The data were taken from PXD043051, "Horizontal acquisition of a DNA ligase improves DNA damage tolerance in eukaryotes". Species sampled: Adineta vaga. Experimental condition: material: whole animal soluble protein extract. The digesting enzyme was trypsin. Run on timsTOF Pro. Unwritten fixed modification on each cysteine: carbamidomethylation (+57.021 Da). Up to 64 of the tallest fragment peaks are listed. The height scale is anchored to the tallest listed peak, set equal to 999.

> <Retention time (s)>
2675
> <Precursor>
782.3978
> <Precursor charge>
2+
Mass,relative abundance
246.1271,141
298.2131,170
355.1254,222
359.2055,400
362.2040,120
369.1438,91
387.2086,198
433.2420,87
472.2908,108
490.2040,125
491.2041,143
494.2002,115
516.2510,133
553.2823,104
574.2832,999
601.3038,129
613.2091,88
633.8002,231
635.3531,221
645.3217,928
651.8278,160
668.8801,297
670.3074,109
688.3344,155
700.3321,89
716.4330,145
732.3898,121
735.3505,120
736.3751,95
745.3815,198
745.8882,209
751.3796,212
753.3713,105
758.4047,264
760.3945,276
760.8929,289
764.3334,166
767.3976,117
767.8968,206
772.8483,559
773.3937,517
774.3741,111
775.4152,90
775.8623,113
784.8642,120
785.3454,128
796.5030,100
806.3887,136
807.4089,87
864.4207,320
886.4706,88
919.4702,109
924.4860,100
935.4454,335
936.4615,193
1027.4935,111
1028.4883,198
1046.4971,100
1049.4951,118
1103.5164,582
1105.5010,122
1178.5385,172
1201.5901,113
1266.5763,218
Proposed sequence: ALLYGCQIGPESQK
Estimated probability: 99%
Modifications: only the fixed ones | Chemical formula: C68H110N18O22S | Calculated monoisotopic mass: 1562.7763 Da | Bonds covered: 7 of 13 | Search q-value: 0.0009 | Order not shown by the fragments: A1-L3, G9-E11, S12-K14
Fragment annotation:
  362.20 y(3)
  645.32 y(6)
  758.40 y(7)
  886.47 y(8)
  1046.50 y(9)
  1103.52 y(10)
  1266.58 y(11)
  633.80 y(11)(2+)
  298.21 b(3)
  806.39 b(7)
  919.47 b(8)
  1028.49 y(9)-H2O
  773.39 precursor-H2O(2+)
Likely interfering peptide: QQDYYNDYLPSR (2+, m/z 781.35): y(3) 359.21, y(4) 472.29, y(5) 635.35, y(7) 864.42